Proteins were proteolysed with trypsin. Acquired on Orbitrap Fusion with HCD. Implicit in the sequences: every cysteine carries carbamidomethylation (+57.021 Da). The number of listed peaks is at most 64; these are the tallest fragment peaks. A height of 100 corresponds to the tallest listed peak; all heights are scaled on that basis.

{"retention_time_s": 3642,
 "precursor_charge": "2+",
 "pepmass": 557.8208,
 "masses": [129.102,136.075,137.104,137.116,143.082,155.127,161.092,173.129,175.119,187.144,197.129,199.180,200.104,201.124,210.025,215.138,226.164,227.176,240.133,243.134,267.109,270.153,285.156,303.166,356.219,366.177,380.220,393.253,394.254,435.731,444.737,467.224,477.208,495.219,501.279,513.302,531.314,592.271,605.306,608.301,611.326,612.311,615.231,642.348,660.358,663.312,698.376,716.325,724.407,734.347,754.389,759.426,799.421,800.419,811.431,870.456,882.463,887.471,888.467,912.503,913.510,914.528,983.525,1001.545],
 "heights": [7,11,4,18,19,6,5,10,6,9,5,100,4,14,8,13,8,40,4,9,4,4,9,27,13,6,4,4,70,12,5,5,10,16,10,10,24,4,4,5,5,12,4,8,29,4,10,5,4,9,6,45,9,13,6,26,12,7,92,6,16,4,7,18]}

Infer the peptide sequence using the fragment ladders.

With a charge of 2+, the precursor at m/z 557.8208 amounts to 1113.627 Da as a neutral molecule.

y series, read from the C-terminus, beginning at water plus a proton (19.018):
y1 155.127: +136.109 = K(+8.01)
y2 226.164: +71.037 = A
y4 394.254: +168.090 = a gap that could be A + P
y5 531.314: +137.060 = H
y6 660.358: +129.044 = E
y7 759.426: +99.068 = V
y8 888.467: +129.041 = E
y9 1001.545: +113.078 = L/I
Mass difference, last y ion to MH+: 113.09 = L/I

b ladder (N-terminus first), start = proton (1.007):
b2 227.176: +226.169 = a mass that would fit L/I + L/I
b3 356.219: +129.043 = E

These singly charged ions give only part of the sequence: LLEVEH(168.090 Da)AK[Label:13C(6)15N(2)]. Each L may be isoleucine.

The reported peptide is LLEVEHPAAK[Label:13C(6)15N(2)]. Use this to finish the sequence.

PA weighs 168.090, for the gap of 168.090.
Whole peptide: calculated 1113.627 Da, measured 1113.627.

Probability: 99%
Ions assigned: y1-18 at 137.12; AA internal at 143.08; y1 at 155.13; a2 at 199.18; LE-28 internal at 215.14; y2 at 226.16; b2 at 227.18; PAA internal at 240.13; LE internal at 243.13; EH internal at 267.11; b3 at 356.22; VEH internal at 366.18; y7(2+) at 380.22; y4 at 394.25; y8-18(2+) at 435.73; y8(2+) at 444.74; EVEH internal at 495.22; y9(2+) at 501.28; y5 at 531.31; y6-18 at 642.35; y6 at 660.36; y7 at 759.43; y8-18 at 870.46; y8 at 888.47; y9 at 1001.55